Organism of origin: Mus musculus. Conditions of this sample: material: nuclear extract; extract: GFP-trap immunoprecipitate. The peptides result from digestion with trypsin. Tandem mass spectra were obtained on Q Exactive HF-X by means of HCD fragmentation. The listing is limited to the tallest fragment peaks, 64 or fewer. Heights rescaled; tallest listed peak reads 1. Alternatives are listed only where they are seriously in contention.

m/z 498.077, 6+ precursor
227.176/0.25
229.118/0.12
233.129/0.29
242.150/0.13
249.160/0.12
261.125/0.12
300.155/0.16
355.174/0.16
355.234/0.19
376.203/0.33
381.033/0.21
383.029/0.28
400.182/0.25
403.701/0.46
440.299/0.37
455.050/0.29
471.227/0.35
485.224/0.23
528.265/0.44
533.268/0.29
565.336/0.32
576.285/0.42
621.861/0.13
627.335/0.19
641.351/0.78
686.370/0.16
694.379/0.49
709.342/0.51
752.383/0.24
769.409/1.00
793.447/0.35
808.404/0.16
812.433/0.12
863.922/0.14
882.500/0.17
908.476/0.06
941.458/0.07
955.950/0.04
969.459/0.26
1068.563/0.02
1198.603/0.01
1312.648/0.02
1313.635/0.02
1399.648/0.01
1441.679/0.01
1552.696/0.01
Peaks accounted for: 641.351: y5-NH3, 709.342: b6, 403.701: b7(2+), 528.265: b5-H2O, 969.459: b8, 400.182: internal PSSQ, 686.370: y10(2+), 355.174: b6(2+), 808.404: y12(2+), 863.922: y13-NH3(2+), 941.458: a8
Leading candidate: ASHHIYPYPSSQEDEEWLRPVMRR (60%) or something else (40%)